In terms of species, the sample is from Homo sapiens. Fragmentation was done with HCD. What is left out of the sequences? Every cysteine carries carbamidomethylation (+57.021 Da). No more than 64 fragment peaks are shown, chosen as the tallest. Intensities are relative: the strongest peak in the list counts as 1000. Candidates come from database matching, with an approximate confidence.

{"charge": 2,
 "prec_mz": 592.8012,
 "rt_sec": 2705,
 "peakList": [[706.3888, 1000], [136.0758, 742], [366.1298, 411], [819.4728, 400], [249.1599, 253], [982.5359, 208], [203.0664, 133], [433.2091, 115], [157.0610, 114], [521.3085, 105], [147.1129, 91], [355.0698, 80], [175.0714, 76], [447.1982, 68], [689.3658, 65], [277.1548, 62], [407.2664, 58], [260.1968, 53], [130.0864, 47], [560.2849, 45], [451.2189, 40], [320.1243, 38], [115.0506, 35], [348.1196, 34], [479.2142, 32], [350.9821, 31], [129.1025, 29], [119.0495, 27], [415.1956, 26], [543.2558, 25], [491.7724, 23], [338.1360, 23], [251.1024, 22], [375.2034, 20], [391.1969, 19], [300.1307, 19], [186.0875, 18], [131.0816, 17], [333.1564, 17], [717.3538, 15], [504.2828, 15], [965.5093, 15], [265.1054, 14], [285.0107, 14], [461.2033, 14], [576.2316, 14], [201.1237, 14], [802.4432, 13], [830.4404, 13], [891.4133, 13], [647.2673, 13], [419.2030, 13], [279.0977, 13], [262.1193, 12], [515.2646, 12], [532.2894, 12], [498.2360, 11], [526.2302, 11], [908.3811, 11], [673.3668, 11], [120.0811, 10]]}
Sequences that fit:
#1 SDYINANFIK - 99%
PTMs: none; Chemical formula: C54H81N13O17; Monoisotopic mass: 1183.5873 Da; Matched intensity: 86%; Source protein: Tyrosine-protein phosphatase non-receptor type 12 (PTPN12, Q05209); Location: 86-95; Neutral mass: 1183.588 Da; Residues whose order the peaks leave open: S1-D2, N5-A6
Peak labels:
147.1129	y(1) +K
260.1968	y(2) +I
407.2664	y(3) +F
521.3085	y(4) +N
706.3888	y(6) +NA
819.4728	y(7) +I
982.5359	y(8) +Y
491.7724	y(8)^2
203.0664	b(2) +SD
366.1298	b(3) +Y
479.2142	b(4) +I
129.1025	y(1)-18
130.0864	y(1)-17
504.2828	y(4)-17
689.3658	y(6)-17
802.4432	y(7)-17
965.5093	y(8)-17
348.1196	b(3)-18
461.2033	b(4)-18
576.2316	b(5)-17
647.2673	b(6)-17
908.3811	b(8)-17
175.0714	a(2)
338.1360	a(3)
451.2189	a(4)
186.0875	int NA
249.1599	int YI-28
251.1024	int DY-28
262.1193	int NF
277.1548	int YI
279.0977	int DY
300.1307	int NAN
333.1564	int ANF
375.2034	int NFI
391.1969	int YIN
447.1982	int NANF
120.0811	Imm-F
136.0758	Imm-Y